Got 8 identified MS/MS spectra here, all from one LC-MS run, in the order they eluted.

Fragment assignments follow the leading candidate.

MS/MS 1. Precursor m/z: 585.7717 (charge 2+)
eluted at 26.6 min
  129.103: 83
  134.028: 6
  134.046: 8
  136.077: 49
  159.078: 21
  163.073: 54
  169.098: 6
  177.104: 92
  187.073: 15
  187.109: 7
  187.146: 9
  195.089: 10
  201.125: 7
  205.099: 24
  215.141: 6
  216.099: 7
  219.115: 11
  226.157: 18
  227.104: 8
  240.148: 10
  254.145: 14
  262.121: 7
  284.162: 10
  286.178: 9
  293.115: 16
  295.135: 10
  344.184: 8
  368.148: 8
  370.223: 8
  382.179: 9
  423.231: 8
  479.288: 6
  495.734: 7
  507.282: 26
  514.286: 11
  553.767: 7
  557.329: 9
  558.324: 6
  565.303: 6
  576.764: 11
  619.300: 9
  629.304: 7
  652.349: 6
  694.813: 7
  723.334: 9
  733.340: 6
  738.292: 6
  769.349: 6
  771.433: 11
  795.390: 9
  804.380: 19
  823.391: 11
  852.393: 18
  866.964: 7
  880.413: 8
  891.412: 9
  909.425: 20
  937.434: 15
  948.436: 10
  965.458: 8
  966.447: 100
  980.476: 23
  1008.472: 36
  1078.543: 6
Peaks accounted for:
m/z 163.073: y2 +SG
m/z 909.425: y11
m/z 966.447: y12 +G
m/z 205.099: b2 +GF
m/z 262.121: b3 +G
m/z 619.300: b7
m/z 823.391: b9 +GF
m/z 880.413: b10 +G
m/z 937.434: b11 +G
m/z 1008.472: b12 +A
m/z 216.099: y3-H2O
m/z 891.412: y11-H2O
m/z 948.436: y12-H2O
m/z 495.734: b12-H2O^2+
m/z 177.104: a2
m/z 795.390: a9
m/z 980.476: a12
m/z 576.764: precursor-H2O^2+
m/z 159.078: internal AS
Peptide candidates: {"GFGGGSRGFGGASG": "very high"}
Modified residues: none
Precursor error: +6.4 ppm
Observed mass: 1169.529 Da

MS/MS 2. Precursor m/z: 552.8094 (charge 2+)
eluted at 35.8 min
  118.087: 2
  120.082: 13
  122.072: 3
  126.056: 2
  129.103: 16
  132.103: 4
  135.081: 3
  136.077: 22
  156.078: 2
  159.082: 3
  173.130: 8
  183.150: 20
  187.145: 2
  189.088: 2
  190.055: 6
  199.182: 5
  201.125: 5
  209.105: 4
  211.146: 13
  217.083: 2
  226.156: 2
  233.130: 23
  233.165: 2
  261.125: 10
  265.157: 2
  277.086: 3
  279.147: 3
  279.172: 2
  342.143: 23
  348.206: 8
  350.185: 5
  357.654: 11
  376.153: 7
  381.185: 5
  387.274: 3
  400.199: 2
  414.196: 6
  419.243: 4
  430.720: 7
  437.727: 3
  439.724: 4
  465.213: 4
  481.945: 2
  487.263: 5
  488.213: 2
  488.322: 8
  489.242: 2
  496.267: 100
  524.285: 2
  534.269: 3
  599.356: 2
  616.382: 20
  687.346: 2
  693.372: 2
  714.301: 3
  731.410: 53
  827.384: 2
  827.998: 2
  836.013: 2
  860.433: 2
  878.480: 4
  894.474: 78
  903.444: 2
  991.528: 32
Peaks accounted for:
m/z 132.103: y1 +I
m/z 387.274: y3 +RV
m/z 488.322: y4 +T
m/z 616.382: y5 +Q
m/z 731.410: y6 +D
m/z 894.474: y7 +Y
m/z 991.528: y8 +P
m/z 496.267: y8^2+
m/z 211.146: b2 +LP
m/z 489.242: b4 +YD
m/z 437.727: b7^2+ +QTR
m/z 487.263: b8^2+ +V
m/z 599.356: y5-NH3
m/z 183.150: a2
m/z 233.130: internal PY-CO
m/z 261.125: internal PY
m/z 376.153: internal PYD
m/z 136.077: immonium Y
Peptide candidates: {"LPYDQTRVI": "very high"}
Modified residues: none
Precursor error: +6.1 ppm
Observed mass: 1103.604 Da

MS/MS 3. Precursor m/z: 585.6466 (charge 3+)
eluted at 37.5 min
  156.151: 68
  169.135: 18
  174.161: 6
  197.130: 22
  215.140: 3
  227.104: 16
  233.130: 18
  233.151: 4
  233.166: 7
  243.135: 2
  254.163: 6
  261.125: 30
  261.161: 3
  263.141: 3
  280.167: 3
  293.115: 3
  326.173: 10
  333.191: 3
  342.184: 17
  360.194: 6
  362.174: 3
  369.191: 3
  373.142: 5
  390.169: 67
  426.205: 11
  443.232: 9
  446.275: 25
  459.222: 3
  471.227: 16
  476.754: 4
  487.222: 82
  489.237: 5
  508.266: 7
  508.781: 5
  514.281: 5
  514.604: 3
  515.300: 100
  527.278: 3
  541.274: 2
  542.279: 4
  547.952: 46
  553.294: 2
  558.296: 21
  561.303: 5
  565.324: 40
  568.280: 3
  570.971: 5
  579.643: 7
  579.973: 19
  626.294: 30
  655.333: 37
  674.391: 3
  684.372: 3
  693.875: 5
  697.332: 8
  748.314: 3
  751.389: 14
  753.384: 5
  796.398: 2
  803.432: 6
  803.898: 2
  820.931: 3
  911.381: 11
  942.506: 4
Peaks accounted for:
m/z 233.151: y2 +TL
m/z 446.275: y4 +GR
m/z 561.303: y5 +D
m/z 674.391: y6 +L
m/z 803.432: y7 +E
m/z 565.324: y10^2+ +AVR
m/z 693.875: y13^2+ +AAD
m/z 751.389: y14^2+ +D
m/z 553.294: y15^3+ +R
m/z 254.163: b2 +PR
m/z 369.191: b3 +D
m/z 626.294: b6 +AAD
m/z 697.332: b7 +A
m/z 796.398: b8 +V
m/z 476.754: b9^2+ +R
m/z 541.274: b10^2+ +E
m/z 655.333: b12^2+ +LD
m/z 215.140: y2-H2O
m/z 942.506: y8-NH3
m/z 820.931: y15-NH3^2+
m/z 753.384: b14-NH3^2+
m/z 803.898: b15-NH3^2+
m/z 579.643: precursor-H2O^3+
m/z 579.973: precursor-NH3^3+
Peptide candidates: {"PRDAADAVRELDGRTL": "very high"}
Modified residues: none
Precursor error: +6.2 ppm
Observed mass: 1753.918 Da

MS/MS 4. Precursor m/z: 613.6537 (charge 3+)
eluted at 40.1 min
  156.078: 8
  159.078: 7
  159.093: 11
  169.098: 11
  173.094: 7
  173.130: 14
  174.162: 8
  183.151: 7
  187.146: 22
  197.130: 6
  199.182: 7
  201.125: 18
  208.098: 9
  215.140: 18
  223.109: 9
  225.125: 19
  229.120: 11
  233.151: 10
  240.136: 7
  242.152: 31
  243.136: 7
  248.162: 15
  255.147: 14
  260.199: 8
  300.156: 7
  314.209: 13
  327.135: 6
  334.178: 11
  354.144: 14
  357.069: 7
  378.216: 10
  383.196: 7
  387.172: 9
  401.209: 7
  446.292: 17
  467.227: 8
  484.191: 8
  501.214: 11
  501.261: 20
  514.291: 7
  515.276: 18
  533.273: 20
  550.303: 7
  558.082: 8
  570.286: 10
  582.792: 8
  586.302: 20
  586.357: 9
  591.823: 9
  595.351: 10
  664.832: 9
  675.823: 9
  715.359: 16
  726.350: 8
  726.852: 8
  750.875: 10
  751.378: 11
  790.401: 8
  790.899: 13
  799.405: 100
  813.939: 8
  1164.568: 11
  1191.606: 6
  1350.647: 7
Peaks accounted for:
m/z 248.162: y2 +TK
m/z 1191.606: y9
m/z 664.832: y10^2+ +H
m/z 715.359: y11^2+ +T
m/z 750.875: y12^2+ +A
m/z 799.405: y13^2+ +P
m/z 533.273: y13^3+
m/z 242.152: b2 +LQ
m/z 515.276: y7-H2O^2+
m/z 790.401: y13-H2O^2+
m/z 790.899: y13-NH3^2+
m/z 225.125: b2-NH3
m/z 159.093: immonium W
m/z 751.378: y12^2+ 13C
Peptide candidates: {"LQPATHGSRFYFWTK": "high"}
Modified residues: none
Precursor error: +7.0 ppm
Observed mass: 1837.939 Da

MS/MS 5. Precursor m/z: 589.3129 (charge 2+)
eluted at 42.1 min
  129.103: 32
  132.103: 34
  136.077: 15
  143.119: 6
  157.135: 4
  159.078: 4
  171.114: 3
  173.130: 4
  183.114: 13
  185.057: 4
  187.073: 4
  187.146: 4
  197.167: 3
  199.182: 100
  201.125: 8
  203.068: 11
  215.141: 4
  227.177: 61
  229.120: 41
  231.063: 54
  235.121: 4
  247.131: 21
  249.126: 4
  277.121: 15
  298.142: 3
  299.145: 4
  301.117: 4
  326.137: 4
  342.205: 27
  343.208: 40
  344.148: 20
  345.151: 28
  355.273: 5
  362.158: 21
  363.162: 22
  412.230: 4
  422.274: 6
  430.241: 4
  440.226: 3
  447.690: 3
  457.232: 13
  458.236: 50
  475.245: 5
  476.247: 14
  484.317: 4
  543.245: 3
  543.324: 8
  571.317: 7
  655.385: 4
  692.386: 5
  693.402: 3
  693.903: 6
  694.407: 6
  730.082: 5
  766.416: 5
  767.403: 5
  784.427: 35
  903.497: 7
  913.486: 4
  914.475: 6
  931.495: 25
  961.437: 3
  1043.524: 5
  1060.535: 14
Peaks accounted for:
m/z 247.131: y2 +EV
m/z 355.273: b3 +KLL
m/z 484.317: b4 +E
m/z 655.385: b6 +NG
m/z 784.427: b7 +E
m/z 931.495: b8 +F
m/z 1060.535: b9 +E
m/z 229.120: y2-H2O
m/z 766.416: b7-H2O
m/z 767.403: b7-NH3
m/z 913.486: b8-H2O
m/z 914.475: b8-NH3
m/z 903.497: a8
Peptide candidates: {"KLLENGEFEV": "very high"}
Modified residues: none
Precursor error: +7.3 ppm
Observed mass: 1176.611 Da

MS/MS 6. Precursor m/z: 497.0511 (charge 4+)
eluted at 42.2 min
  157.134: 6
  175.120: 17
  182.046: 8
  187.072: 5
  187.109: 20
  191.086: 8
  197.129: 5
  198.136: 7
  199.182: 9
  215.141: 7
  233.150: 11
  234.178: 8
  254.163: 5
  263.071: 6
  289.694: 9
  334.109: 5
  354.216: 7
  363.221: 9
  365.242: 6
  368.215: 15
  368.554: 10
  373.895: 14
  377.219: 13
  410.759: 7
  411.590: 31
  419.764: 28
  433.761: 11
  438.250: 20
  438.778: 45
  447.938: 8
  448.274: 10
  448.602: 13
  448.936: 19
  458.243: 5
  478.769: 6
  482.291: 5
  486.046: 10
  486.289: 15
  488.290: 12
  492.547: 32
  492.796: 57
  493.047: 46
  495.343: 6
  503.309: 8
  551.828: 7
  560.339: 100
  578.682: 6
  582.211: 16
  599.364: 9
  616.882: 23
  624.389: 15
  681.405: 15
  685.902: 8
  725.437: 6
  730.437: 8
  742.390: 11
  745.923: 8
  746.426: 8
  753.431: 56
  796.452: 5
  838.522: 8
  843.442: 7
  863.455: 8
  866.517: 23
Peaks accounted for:
m/z 175.120: y1 +R
m/z 503.309: y4 +TAR
m/z 365.242: y6^2+ +LL
m/z 438.778: y7^2+ +F
m/z 560.339: y9^2+ +KD
m/z 373.895: y9^3+
m/z 616.882: y10^2+ +I
m/z 411.590: y10^3+
m/z 681.405: y11^2+ +E
m/z 745.923: y12^2+ +E
m/z 254.163: b2 +PR
m/z 495.343: b4 +KI
m/z 624.389: b5 +E
m/z 753.431: b6 +E
m/z 377.219: b6^2+
m/z 866.517: b7 +I
m/z 433.761: b7^2+
m/z 599.364: y5-NH3
m/z 551.828: y9-NH3^2+
m/z 368.215: b6-H2O^2+
m/z 725.437: a6
m/z 838.522: a7
m/z 492.547: precursor-H2O^4+
m/z 492.796: precursor-NH3^4+
m/z 197.129: internal LT-H2O
m/z 215.141: internal LT
m/z 493.047: precursor-NH3^4+ 13C
m/z 746.426: y12^2+ 13C
Peptide candidates: {"PRKIEEIKDFLLTARR": "very high"}
Modified residues: none
Precursor error: +8.6 ppm
Observed mass: 1984.175 Da

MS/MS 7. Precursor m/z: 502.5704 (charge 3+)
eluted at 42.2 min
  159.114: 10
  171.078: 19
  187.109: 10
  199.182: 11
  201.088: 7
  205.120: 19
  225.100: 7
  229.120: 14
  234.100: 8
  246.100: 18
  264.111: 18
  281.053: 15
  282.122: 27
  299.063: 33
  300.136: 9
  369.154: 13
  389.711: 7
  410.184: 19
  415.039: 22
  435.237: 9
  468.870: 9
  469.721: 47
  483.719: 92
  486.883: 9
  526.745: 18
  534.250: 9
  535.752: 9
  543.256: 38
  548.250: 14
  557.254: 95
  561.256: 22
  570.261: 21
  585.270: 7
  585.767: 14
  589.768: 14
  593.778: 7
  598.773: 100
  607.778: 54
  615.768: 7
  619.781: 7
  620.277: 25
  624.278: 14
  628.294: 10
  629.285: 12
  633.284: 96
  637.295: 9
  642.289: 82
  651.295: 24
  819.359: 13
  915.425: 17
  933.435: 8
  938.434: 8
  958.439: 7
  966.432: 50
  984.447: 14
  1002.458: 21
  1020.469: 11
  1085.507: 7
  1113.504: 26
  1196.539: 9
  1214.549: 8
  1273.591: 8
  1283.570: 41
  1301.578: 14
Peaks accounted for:
m/z 205.120: y2 +VS
m/z 282.122: b3 +GSH
m/z 369.154: b4 +S
m/z 819.359: b7 +MRY
m/z 410.184: b7^2+
m/z 966.432: b8 +F
m/z 483.719: b8^2+
m/z 1113.504: b9 +F
m/z 557.254: b9^2+
m/z 1214.549: b10 +T
m/z 607.778: b10^2+
m/z 1301.578: b11 +S
m/z 651.295: b11^2+
m/z 187.109: y2-H2O
m/z 264.111: b3-H2O
m/z 548.250: b9-H2O^2+
m/z 1196.539: b10-H2O
m/z 598.773: b10-H2O^2+
m/z 1283.570: b11-H2O
m/z 642.289: b11-H2O^2+
m/z 938.434: a8
m/z 1085.507: a9
m/z 1273.591: a11
m/z 225.100: internal SH
Peptide candidates: {"GSHSMRYFFTSVS": "very high"}
Modified residues: none
Precursor error: +8.3 ppm
Observed mass: 1504.689 Da

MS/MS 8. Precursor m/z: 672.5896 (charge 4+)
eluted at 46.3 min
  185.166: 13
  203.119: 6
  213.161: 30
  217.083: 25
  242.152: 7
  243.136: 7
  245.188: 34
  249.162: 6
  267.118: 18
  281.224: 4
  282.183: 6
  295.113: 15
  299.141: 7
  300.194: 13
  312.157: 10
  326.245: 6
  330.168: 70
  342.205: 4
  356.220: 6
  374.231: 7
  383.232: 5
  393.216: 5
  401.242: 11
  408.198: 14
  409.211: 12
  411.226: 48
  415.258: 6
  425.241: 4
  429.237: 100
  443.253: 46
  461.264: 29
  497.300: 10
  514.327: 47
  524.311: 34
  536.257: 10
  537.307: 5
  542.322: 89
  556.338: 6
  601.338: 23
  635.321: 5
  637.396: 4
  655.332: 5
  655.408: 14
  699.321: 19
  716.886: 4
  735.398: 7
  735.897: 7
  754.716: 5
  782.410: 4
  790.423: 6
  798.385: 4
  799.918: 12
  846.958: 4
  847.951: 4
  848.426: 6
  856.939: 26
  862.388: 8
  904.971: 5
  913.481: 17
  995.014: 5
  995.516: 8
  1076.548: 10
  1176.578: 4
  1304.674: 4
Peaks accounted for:
m/z 409.211: y3 +KFD
m/z 537.307: y4 +K
m/z 735.398: y12^2+
m/z 799.918: y13^2+ +E
m/z 856.939: y14^2+ +N
m/z 913.481: y15^2+ +L
m/z 995.014: y16^2+ +Y
m/z 1076.548: y17^2+ +Y
m/z 295.113: b2 +M[+15.9949]F
m/z 408.198: b3 +L
m/z 536.257: b4 +Q
m/z 699.321: b5 +Y
m/z 862.388: b6 +Y
m/z 848.426: y14-NH3^2+
m/z 904.971: y15-NH3^2+
m/z 635.321: b5-CH4SO
m/z 798.385: b6-CH4SO
m/z 267.118: a2
m/z 735.897: y12^2+ 13C
m/z 995.516: y16^2+ 13C
Peptide candidates: {"M[+15.9949]FLQYYLNEQGDRVYTLKKFD": "very high"}
Modified residues: oxidation on M1
Precursor error: +7.1 ppm
Observed mass: 2686.329 Da

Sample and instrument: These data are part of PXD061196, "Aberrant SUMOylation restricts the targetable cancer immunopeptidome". Organism: Homo sapiens. Experimental condition: strain: Karpas-1106P; material: cells (cell line); health: primary mediastinal large B-cell lymphoma; extract: HLA class-I bound peptides (W6/32 immunopurification). Peptides analyzed as is, no protease digest. Mass spectrometer: Q Exactive. Fragmentation method: HCD.